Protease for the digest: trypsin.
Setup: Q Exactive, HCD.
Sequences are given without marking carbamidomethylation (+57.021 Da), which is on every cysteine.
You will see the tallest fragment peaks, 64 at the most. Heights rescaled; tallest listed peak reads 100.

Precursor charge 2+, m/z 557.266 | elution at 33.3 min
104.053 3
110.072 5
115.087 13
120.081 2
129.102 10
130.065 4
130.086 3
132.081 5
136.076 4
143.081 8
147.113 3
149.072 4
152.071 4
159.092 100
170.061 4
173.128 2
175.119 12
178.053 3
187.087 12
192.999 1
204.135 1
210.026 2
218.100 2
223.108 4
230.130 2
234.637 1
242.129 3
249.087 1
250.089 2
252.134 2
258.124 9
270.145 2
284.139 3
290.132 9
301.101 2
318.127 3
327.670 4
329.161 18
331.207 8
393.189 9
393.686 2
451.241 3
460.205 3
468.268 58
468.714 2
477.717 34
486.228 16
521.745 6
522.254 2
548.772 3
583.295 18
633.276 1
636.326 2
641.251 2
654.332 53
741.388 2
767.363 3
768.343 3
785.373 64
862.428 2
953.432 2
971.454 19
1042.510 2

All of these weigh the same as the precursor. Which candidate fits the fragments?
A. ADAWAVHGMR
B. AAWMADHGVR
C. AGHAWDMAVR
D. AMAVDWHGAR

Best fit: B
Count the b and y ions that match: 2 for A, 14 for B, 2 for C and 2 for D.

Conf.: very high
Assignments: 104.053 = M immonium, 110.072 = H immonium, 115.087 = a(2), 143.081 = b(2), 159.092 = W immonium, 175.119 = y(1), 230.130 = AW-CO internal, 258.124 = AW internal, 290.132 = WM-CO internal, 318.127 = WM internal, 327.670 = y(6) 2+, 329.161 = b(3), 331.207 = y(3), 393.189 = y(7) 2+, 451.241 = y(4)-NH3, 460.205 = b(4), 468.268 = y(4), 477.717 = y(8)-NH3 2+, 486.228 = y(8) 2+, 521.745 = y(9) 2+, 583.295 = y(5), 636.326 = y(6)-H2O, 654.332 = y(6), 767.363 = y(7)-H2O, 768.343 = y(7)-NH3, 785.373 = y(7), 953.432 = y(8)-H2O, 971.454 = y(8)